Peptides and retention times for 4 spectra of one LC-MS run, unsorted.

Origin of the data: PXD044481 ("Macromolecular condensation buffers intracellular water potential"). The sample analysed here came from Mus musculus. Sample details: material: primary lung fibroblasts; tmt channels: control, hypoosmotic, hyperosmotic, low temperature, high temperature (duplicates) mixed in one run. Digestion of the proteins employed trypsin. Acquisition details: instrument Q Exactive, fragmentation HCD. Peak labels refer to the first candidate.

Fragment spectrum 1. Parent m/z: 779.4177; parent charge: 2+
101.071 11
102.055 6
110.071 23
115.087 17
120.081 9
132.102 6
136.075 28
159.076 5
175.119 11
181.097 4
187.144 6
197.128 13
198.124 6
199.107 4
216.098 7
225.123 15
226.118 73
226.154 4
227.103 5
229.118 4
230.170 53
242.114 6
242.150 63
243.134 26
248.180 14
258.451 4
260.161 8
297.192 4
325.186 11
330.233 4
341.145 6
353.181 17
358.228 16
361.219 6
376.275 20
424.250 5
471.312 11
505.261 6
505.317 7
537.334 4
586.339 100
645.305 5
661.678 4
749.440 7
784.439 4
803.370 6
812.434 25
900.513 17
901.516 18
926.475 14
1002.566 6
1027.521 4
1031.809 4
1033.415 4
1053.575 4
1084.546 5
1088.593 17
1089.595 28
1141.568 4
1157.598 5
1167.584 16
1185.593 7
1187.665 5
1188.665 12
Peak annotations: 132.102 -> y1 | 260.161 -> y2 | 358.228 -> b1 | 471.312 -> b2 | 586.339 -> b3 | 812.434 -> b5 | 926.475 -> b6 | 1027.521 -> b7 | 1084.546 -> b8 | 1185.593 -> b9 | 242.150 -> y2-H2O | 243.134 -> y2-NH3 | 1167.584 -> b9-H2O | 330.233 -> a1 | 784.439 -> a5 | 1157.598 -> a9 | 341.145 -> PEN internal | 101.071 -> imm(Q) | 102.055 -> imm(E) | 230.170 -> tag ion
Hits:
#1 [+229.1629]-QLDPENTGTIQL, 99%
Retention time: 113.2 min

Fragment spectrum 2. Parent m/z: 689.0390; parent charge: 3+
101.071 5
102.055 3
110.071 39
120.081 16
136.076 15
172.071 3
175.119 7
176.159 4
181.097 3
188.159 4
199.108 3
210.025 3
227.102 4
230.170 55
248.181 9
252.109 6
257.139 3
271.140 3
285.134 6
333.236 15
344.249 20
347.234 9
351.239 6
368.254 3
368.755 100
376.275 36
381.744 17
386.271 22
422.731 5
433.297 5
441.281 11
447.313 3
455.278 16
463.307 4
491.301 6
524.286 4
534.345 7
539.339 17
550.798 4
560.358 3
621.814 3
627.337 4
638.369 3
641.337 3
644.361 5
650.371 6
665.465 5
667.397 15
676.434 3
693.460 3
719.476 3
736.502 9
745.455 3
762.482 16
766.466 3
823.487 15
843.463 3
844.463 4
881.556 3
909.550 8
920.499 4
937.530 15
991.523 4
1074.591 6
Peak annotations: 376.275 -> y1 | 539.339 -> y2 | 667.397 -> y3 | 766.466 -> y4 | 823.487 -> y5 | 937.530 -> y6 | 1074.591 -> y7 | 386.271 -> b1 | 693.460 -> b4 | 347.234 -> b4++ | 422.731 -> b5++ | 991.523 -> b6 | 621.814 -> b8++ | 650.371 -> y3-NH3 | 920.499 -> y6-NH3 | 676.434 -> b4-NH3 | 665.465 -> a4 | 271.140 -> NGV internal | 101.071 -> imm(Q) | 110.071 -> imm(H) | 120.081 -> imm(F) | 136.076 -> imm(Y) | 230.170 -> tag ion
Hits:
#1 [+229.1629]-RPPLC[+47.9847]FHNGVQYK[+229.1629], 90%
Retention time: 95.3 min

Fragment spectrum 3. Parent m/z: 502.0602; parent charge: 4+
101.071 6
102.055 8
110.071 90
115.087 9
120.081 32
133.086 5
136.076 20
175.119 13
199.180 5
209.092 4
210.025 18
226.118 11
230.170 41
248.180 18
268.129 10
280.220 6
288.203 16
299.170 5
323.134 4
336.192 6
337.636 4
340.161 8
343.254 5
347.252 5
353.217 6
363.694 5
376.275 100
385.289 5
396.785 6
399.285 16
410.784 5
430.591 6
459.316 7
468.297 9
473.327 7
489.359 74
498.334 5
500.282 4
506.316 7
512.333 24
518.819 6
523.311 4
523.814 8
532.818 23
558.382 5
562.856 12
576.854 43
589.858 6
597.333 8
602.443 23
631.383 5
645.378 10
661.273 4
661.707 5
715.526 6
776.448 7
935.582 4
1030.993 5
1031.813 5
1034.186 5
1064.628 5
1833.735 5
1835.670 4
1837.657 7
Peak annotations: 376.275 -> y1 | 489.359 -> y2 | 602.443 -> y3 | 631.383 -> y12+++ | 410.784 -> b5++ | 935.582 -> b6 | 468.297 -> b6++ | 1064.628 -> b7 | 532.818 -> b7++ | 645.378 -> b9++ | 523.814 -> b7-H2O++ | 226.118 -> PQ internal | 340.161 -> PQN internal | 101.071 -> imm(Q) | 102.055 -> imm(E) | 110.071 -> imm(H) | 230.170 -> tag ion
Hits:
#1 LK[+229.1629]HLVDEPQNLIK[+229.1629], 99%
Retention time: 119.4 min

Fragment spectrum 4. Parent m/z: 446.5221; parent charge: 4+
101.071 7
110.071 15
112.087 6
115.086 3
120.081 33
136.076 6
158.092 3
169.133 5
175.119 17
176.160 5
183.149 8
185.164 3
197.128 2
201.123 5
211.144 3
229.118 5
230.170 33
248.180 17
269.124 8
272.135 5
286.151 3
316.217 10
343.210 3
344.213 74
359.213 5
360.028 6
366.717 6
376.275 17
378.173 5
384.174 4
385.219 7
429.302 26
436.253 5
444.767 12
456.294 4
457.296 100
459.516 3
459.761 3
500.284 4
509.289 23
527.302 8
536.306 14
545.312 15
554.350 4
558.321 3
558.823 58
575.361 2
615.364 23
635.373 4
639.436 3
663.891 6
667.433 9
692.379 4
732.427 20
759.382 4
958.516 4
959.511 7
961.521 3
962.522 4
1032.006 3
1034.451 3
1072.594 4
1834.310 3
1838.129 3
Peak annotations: 376.275 -> y1 | 536.306 -> y2 | 635.373 -> y3 | 732.427 -> y4 | 366.717 -> y4++ | 444.767 -> y5++ | 509.289 -> y6++ | 558.823 -> y7++ | 615.364 -> y8++ | 663.891 -> y9++ | 344.213 -> b1 | 457.296 -> b2 | 554.350 -> b3 | 667.433 -> b4 | 436.253 -> y5-NH3++ | 500.284 -> y6-H2O++ | 316.217 -> a1 | 429.302 -> a2 | 639.436 -> a4 | 169.133 -> PV-CO internal | 183.149 -> LP-CO internal | 197.128 -> PV internal | 201.123 -> VE-CO internal | 211.144 -> LP internal | 229.118 -> VE internal | 286.151 -> ER internal | 385.219 -> VER internal | 112.087 -> imm(R-NH3) | 230.170 -> tag ion
Hits:
#1 [+229.1629]-NLPLVERPVC[+57.0215]K[+229.1629], 95%
Retention time: 93.7 min